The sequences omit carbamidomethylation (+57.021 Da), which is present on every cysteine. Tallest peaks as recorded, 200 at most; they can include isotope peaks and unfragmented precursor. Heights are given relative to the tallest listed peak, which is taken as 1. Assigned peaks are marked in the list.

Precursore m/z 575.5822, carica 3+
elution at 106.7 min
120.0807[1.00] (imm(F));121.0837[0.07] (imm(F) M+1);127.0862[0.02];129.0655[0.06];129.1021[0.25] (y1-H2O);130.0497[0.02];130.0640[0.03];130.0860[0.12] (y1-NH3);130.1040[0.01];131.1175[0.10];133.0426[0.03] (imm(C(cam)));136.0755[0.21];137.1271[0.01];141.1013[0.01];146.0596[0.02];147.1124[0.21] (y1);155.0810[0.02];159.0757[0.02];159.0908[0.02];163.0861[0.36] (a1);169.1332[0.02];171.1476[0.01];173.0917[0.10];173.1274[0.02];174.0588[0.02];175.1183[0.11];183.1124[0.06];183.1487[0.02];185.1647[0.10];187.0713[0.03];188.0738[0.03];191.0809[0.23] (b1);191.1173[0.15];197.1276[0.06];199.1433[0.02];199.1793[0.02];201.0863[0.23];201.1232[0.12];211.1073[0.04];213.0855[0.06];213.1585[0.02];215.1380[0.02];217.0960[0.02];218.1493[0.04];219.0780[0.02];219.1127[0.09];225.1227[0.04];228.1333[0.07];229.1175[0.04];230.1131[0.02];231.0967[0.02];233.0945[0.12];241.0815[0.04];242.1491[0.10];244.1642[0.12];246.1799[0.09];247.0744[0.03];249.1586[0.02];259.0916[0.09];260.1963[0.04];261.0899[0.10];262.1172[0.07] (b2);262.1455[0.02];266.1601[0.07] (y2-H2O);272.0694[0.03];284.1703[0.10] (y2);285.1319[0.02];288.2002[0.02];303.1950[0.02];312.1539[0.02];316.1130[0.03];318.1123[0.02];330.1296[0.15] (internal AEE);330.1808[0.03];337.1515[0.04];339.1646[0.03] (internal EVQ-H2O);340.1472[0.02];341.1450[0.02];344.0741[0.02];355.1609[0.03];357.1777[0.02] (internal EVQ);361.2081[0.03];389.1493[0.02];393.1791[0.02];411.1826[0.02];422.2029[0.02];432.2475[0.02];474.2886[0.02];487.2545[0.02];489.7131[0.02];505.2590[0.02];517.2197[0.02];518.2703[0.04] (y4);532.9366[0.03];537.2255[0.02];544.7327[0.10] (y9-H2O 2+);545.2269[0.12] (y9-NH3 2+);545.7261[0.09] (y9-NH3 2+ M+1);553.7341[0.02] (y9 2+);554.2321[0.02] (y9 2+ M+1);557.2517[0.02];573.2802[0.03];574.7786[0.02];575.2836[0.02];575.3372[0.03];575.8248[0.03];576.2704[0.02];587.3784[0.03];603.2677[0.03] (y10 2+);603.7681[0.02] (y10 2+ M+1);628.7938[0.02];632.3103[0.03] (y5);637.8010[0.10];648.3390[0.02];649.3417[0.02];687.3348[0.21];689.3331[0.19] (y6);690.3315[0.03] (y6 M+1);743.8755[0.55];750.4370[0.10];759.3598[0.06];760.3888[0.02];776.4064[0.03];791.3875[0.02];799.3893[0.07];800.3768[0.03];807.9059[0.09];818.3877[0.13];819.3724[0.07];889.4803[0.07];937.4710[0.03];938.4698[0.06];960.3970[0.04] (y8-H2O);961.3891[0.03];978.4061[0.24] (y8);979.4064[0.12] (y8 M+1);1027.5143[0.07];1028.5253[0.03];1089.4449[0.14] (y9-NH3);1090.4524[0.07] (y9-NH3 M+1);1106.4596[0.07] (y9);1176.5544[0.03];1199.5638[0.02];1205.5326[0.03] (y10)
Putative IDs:
#1 [+43.0058]-FAEEVQCEGNSFHK (99%)
Elemental formula: C73H105N21O26S; Share of listed intensity explained: 42%; Backbone bonds with an ion: 10 of 13; Stretches of unproven order: C7-E8, S11-F12

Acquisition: organism=Homo sapiens. Sample conditions: material: saphenous vein tissue; clinical group: normal saphenous vein; extract: 0.5 M NaCl extract. Peptide fragmentation: HCD.